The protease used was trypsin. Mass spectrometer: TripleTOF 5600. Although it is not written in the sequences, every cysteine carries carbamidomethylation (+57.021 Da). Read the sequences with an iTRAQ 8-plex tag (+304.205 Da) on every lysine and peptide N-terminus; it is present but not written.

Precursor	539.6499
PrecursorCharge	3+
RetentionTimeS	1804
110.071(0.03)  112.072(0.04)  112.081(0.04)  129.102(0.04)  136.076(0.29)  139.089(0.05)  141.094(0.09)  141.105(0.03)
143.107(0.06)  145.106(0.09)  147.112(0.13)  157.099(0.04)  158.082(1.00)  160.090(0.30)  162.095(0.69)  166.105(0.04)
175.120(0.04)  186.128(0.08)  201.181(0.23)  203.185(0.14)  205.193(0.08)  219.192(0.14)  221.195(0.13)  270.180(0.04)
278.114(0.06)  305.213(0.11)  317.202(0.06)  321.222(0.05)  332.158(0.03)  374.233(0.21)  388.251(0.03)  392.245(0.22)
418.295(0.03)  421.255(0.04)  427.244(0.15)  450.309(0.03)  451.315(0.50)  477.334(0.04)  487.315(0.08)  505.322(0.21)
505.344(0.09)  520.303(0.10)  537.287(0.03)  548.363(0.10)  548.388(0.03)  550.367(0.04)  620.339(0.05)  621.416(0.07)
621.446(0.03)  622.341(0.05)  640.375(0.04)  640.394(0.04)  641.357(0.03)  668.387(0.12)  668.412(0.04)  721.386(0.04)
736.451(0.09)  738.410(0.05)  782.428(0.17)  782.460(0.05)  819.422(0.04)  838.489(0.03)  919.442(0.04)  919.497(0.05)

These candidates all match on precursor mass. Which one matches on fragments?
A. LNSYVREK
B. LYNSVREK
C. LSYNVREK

C, i.e. LSYNVREK. The number of matched b and y ions is 4 for A, 4 for B and 6 for C.

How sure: 0.90
Labelled peaks:
- 136.076: immonium Y
- 305.213: cleaved tag
- 418.295: b1
- 451.315: y1
- 477.334: a2
- 487.315: b2-H2O
- 505.322: b2
- 640.394: a3
- 668.387: b3
- 736.451: y3
- 782.428: b4